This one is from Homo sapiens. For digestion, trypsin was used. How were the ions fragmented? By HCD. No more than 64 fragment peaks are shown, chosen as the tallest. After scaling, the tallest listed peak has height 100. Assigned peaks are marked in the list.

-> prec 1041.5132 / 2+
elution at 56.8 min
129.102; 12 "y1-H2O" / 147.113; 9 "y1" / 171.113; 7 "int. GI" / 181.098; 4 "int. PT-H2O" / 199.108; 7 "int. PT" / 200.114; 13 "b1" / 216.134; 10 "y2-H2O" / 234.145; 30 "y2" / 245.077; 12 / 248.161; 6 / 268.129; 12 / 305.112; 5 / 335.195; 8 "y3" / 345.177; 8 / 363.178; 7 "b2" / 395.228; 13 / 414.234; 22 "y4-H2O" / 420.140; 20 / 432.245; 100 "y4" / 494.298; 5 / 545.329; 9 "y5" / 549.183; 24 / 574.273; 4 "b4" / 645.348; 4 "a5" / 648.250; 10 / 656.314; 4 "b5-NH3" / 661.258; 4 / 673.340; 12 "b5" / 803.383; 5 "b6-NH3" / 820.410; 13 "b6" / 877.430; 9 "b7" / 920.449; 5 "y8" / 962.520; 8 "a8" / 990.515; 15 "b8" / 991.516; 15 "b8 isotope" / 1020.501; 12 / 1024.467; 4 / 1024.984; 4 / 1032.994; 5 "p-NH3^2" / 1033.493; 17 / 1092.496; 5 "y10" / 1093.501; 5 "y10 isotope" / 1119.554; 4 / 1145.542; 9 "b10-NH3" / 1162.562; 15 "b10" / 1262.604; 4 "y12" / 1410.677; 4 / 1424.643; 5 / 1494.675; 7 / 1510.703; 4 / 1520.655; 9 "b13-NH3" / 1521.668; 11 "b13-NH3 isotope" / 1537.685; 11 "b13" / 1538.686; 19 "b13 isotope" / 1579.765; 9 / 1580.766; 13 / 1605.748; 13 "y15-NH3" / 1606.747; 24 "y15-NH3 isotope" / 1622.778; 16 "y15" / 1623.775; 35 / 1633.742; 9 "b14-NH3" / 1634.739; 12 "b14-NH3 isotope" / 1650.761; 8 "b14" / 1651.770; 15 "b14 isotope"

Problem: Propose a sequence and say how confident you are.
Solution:
* [Carbamyl]-RYPNVFGIGDC[Carbamidomethyl]TNLPTSK (0.99)